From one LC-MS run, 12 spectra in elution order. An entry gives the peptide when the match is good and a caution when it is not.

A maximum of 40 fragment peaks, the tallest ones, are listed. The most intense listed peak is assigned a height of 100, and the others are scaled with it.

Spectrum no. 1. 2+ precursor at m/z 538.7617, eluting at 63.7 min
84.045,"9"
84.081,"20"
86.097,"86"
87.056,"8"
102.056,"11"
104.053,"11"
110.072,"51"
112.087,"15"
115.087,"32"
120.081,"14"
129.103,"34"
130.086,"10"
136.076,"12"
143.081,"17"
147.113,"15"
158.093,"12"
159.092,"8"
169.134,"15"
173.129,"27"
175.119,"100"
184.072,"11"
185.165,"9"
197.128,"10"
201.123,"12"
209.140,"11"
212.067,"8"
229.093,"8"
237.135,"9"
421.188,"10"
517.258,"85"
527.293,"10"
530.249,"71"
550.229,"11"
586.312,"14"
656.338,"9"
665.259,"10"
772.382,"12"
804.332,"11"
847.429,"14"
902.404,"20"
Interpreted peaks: E-H2O immonium at 84.045; L/I immonium at 86.097; E immonium at 102.056; M immonium at 104.053; R-NH3 immonium at 112.087; a(1) at 115.087; b(1) at 143.081; y(1)-NH3 at 158.093; y(1) at 175.119; y(3) at 421.188; b(4) at 527.293; precursor-NH3²⁺ at 530.249; y(4) at 550.229; b(5) at 656.338; y(5) at 665.259; y(6)-NH3 at 804.332; b(7) at 902.404
Top candidate: (carb)-VIRDEMDR
Conf.: fairly high, 85%

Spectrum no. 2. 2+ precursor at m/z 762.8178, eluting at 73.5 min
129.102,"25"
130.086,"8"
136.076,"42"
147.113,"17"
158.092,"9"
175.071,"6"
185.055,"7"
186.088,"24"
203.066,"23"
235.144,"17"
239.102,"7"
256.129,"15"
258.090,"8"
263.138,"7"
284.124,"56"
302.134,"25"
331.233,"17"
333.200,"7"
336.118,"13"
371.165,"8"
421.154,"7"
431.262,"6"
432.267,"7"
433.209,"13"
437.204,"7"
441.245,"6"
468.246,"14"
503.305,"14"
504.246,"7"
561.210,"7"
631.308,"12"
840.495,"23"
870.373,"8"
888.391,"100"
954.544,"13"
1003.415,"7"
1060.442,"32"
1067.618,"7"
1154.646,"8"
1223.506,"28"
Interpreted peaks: y(1)-H2O at 129.102; y(1)-NH3 at 130.086; Y immonium at 136.076; y(1) at 147.113; a(2) at 175.071; b(2)-H2O at 185.055; b(2) at 203.066; internal VY-CO at 235.144; internal PC(cam) at 258.090; internal VY at 263.138; b(3)-H2O at 284.124; b(3) at 302.134; internal YGD at 336.118; internal PC(cam)Y at 421.154; y(4) at 468.246; y(5) at 631.308; y(7)-H2O at 870.373; y(7) at 888.391; y(8) at 1003.415; y(9) at 1060.442; y(10) at 1223.506
Top candidate: N(deam)SVYGDPC(cam)YGTYK
Conf.: high, 98%

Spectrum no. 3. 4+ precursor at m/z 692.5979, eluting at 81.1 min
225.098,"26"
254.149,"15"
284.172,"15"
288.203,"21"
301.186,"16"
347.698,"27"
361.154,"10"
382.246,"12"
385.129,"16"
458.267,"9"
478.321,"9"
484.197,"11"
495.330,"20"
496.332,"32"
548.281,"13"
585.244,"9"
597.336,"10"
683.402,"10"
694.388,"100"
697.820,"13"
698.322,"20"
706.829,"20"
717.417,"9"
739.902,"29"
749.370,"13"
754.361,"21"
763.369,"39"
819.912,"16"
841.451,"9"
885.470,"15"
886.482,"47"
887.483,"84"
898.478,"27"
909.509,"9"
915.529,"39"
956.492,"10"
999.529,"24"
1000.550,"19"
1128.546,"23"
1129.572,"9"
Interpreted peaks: b(2) at 225.098; y(2) at 284.172; y(6)²⁺ at 347.698; internal C(cam)VT at 361.154; b(3) at 385.129; b(4) at 484.197; internal PAELH at 548.281; b(5) at 585.244; y(5) at 597.336; y(6) at 694.388; b(13)-H2O²⁺ at 697.820; b(6) at 698.322; b(13)²⁺ at 706.829; b(14)-H2O²⁺ at 754.361; b(14)²⁺ at 763.369; b(15)²⁺ at 819.912; y(7) at 841.451; y(8) at 898.478; y(9) at 999.529
Top candidate: SHC(cam)VTLSEGKEPSILETGFPAELHK via the M+1 peak
Conf.: high, 99%

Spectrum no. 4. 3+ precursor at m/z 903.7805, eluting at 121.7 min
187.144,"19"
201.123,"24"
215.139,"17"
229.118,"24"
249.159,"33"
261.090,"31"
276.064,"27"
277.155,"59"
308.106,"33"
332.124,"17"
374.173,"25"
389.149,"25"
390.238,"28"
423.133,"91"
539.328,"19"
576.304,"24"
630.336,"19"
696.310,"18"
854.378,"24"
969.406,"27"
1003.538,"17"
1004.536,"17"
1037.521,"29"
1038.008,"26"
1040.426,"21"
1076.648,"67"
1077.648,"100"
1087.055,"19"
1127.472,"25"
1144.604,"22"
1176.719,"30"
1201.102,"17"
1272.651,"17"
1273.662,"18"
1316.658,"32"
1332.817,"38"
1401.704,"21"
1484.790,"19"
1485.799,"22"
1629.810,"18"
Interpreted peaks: y(3)²⁺ at 187.144; b(2) at 308.106; internal C(cam)DL at 389.149; internal YLI at 390.238; b(3) at 423.133; y(17)²⁺ at 1037.521; y(18)²⁺ at 1087.055; y(9) at 1144.604; y(20)²⁺ at 1201.102; y(10) at 1272.651; y(10) isotope at 1273.662; y(11) at 1401.704; y(13) at 1629.810
Top candidate: FC(cam)DLVETTIDLEQVENHEYLIK via the M+1 peak
Conf.: fairly high, 90%

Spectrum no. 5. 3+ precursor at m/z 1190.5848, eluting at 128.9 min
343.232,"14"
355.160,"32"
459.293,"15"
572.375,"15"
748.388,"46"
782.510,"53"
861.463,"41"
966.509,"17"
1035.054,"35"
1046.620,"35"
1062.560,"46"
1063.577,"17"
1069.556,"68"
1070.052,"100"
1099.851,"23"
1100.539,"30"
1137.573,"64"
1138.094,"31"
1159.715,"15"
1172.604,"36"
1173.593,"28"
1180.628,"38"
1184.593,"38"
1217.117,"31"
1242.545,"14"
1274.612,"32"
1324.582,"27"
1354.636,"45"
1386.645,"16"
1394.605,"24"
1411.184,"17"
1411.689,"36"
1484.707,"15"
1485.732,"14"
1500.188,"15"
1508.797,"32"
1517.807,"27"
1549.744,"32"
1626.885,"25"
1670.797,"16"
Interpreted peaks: b(3) at 343.232; y(4) at 459.293; y(5) at 572.375; b(6) at 748.388; y(7) at 782.510; b(7) at 861.463; y(19)²⁺ at 1035.054; y(9) at 1046.620; y(10) at 1159.715; precursor-NH3³⁺ at 1184.593; y(22)²⁺ at 1217.117; y(23)²⁺ at 1274.612; y(24)²⁺ at 1354.636; y(25)²⁺ at 1411.184; y(25)²⁺ isotope at 1411.689; y(26)²⁺ at 1484.707; y(15) at 1626.885
Top candidate: TKIEEFIC(cam)DGC(cam)FPLTMGGDHTITYPILQAIK via the M+1 peak
Conf.: fairly high, 90%

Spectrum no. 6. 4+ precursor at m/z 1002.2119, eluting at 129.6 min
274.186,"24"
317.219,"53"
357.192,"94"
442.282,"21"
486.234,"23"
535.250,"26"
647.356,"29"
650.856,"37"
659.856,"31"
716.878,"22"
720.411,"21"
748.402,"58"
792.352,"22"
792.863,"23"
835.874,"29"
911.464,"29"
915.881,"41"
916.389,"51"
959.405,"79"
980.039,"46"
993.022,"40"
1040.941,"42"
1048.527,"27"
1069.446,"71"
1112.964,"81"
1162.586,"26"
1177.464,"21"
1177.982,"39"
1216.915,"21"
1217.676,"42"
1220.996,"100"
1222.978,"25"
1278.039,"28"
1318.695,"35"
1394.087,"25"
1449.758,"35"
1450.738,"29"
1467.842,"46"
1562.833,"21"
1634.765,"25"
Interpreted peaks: y(3) at 317.219; b(3) at 357.192; internal GWIE at 486.234; y(6) at 647.356; b(12)-H2O²⁺ at 650.856; b(12)²⁺ at 659.856; y(7) at 748.402; y(14)²⁺ at 792.352; y(15)²⁺ at 835.874; y(8) at 911.464; y(16)²⁺ at 915.881; y(16)²⁺ isotope at 916.389; y(17)²⁺ at 959.405; y(18)²⁺ at 1040.941; y(9) at 1048.527; y(19)²⁺ at 1069.446; y(20)²⁺ at 1112.964; y(10) at 1162.586; y(21)²⁺ at 1177.464; b(11) at 1217.676; y(22)²⁺ at 1220.996; b(12) at 1318.695; b(13) at 1449.758; b(14) at 1562.833
Top candidate: LGWIEGPTHLLTMLSESGYSC(cam)SGGC(cam)FNHYTGC(cam)IIGK via the M+3 peak
Conf.: high, 99%

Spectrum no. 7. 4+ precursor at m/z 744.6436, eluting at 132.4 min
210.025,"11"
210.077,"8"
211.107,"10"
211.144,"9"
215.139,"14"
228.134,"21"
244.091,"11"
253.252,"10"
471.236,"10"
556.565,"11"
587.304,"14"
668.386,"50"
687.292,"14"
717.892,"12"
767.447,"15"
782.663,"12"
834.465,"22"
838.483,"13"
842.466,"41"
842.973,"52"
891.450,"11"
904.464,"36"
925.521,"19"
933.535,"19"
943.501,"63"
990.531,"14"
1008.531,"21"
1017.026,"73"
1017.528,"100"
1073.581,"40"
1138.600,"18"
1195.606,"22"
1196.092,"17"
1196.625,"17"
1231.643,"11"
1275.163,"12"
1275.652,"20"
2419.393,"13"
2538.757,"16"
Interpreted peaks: internal LN at 228.134; y(6) at 668.386; y(7) at 767.447; y(8) at 838.483; y(15)²⁺ at 842.466; y(15)²⁺ isotope at 842.973; y(9) at 925.521; y(17)²⁺ at 943.501; y(18)-NH3²⁺ at 1008.531; y(18)²⁺ at 1017.026; y(18)²⁺ isotope at 1017.528; y(19)²⁺ at 1073.581; y(21)²⁺ at 1195.606; b(23)²⁺ at 1231.643
Top candidate: VVLNSADELFSDIRDLNFSAVGVHLSR via the M+2 peak
Conf.: fairly high, 90%

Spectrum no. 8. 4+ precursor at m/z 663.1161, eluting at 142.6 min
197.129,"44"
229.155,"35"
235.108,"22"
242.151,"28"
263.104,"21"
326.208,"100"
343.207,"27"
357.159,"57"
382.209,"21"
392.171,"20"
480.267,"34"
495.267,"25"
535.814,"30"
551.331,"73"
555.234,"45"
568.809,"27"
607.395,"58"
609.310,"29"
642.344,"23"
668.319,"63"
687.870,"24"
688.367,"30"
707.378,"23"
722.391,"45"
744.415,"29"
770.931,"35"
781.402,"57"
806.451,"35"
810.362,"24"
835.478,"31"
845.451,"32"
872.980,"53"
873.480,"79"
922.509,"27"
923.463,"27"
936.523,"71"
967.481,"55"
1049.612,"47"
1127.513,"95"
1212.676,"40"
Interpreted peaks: internal LAG at 242.151; y(3) at 343.207; y(4) at 480.267; y(5) at 609.310; y(6) at 722.391; y(14)²⁺ at 770.931; y(15)²⁺ at 806.451; y(7) at 835.478; b(9) at 923.463; y(8) at 936.523; y(9) at 1049.612; y(10) at 1212.676
Top candidate: FTQAAFSGILAGSALYITLIEHPAR via the M+2 peak
Conf.: fairly high, 90%

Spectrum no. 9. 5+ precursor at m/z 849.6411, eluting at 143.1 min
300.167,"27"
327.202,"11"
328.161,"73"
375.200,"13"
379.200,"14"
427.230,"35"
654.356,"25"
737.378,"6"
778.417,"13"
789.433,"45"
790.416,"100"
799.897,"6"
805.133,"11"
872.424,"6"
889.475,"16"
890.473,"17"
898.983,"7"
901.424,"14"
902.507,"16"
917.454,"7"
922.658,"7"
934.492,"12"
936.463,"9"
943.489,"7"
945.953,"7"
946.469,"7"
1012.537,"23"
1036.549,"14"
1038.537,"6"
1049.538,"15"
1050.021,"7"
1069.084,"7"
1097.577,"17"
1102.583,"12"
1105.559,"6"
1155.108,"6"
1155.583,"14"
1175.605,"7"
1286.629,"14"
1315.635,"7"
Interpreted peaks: y(3) at 375.200; b(18)³⁺ at 737.378; y(7) at 789.433; y(8) at 902.507; b(7) at 917.454; y(10) at 1102.583; b(18)²⁺ at 1105.559; b(19)²⁺ at 1155.108; y(24)-NH3²⁺ at 1315.635
Top candidate: MLEHFMKPIEPIKDC(cam)NIIVFNGC(cam)GPVVEALGMLLAER via the M+3 peak
Conf.: low, 45%
Lower-ranked matches: MLEHFMKPIEPIKDC(cam)NIIVFN(deam)GC(cam)GPVVEALGMLLAER via the M+2 peak [very low, 15%]
Either deamidation, or the instrument picked a heavier isotope.

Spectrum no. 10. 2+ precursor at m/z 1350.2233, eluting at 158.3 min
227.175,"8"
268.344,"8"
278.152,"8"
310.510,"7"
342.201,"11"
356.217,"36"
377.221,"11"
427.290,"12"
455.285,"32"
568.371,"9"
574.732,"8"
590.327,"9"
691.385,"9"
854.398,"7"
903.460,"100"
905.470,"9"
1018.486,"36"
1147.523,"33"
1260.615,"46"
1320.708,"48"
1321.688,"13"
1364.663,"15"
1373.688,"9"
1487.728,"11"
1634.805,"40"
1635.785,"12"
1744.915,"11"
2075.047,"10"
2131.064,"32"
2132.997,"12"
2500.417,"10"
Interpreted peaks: b(2) at 227.175; y(2) at 278.152; internal LEV at 342.201; b(3) at 356.217; y(3) at 377.221; a(4) at 427.290; b(4) at 455.285; b(5) at 568.371; y(5) at 590.327; y(6) at 691.385; y(8) at 903.460; y(9) at 1018.486; y(10) at 1147.523; y(11) at 1260.615; y(12) at 1373.688; y(13) at 1487.728; y(14) at 1634.805; y(19) at 2131.064
Top candidate: ILEVLGPTQLFNLLEDPDTNVVMK via the M+1 peak
Conf.: high, 99%

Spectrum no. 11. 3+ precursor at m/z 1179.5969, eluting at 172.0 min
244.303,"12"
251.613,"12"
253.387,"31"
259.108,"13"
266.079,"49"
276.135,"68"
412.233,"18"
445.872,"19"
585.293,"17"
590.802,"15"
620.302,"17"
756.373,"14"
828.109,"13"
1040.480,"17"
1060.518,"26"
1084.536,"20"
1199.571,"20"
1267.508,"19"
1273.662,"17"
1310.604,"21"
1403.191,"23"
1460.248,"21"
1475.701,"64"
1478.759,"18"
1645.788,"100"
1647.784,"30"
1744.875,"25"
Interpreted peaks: b(2)-NH3 at 259.108; b(2) at 276.135; y(3) at 412.233; b(6) at 620.302; y(6) at 756.373; y(9) at 1084.536; y(10) at 1199.571; y(11)-H2O at 1310.604; y(12) at 1475.701; y(14) at 1645.788; y(15) at 1744.875
Top candidate: FQSSAVLALQEAAEAYLVGLFEDTNLC(cam)AIH(cam)AK
Conf.: very low, 35%

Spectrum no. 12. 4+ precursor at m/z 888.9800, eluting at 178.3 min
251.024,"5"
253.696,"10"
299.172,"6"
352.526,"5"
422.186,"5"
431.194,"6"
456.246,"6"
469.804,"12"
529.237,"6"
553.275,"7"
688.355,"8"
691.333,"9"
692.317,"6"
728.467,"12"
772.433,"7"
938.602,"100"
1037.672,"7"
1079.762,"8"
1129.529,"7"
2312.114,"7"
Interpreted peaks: internal QAV at 299.172; y(8)²⁺ at 469.804; b(5) at 529.237; y(6) at 728.467; y(8) at 938.602; y(9) at 1037.672
Top candidate: EAAWAISNVTAGTAQQIQAVMDSGLVPLIVDILR via the M+2 peak
Conf.: low, 55%

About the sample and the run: Sample from Nematostella vectensis. Digestion enzyme: trypsin. Spectra from Q Exactive, fragmentation method HCD.